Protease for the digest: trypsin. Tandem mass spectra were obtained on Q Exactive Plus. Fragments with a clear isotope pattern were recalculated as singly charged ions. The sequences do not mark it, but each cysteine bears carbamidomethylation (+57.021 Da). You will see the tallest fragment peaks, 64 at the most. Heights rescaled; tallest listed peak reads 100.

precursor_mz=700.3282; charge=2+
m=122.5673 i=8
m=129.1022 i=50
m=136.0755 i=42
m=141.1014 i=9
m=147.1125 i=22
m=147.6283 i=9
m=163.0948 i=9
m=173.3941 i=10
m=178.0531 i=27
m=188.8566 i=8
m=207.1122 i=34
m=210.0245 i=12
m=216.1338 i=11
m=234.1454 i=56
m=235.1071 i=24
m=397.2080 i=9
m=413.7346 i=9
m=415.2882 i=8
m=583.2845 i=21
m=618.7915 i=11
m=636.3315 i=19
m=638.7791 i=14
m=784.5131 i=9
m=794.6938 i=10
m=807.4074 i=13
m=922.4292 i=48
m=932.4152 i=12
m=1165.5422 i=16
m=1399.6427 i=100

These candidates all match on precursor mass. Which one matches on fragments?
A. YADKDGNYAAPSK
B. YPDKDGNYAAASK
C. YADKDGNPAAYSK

YADKDGNPAAYSK, labeled C. The b and y ion matches total 9 for A, 3 for B and 11 for C.

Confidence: 0.99
Peak identities: {"y1-H2O": 129.1022, "imm. Y": 136.0755, "y1": 147.1125, "a2": 207.1122, "y2-H2O": 216.1338, "y2": 234.1454, "b2": 235.1071, "y3": 397.2080, "y11++": 583.2845, "y12++": 618.7915, "y6": 636.3315, "y8": 807.4074, "y9": 922.4292, "b9": 932.4152, "y11": 1165.5422, "prec": 1399.6427}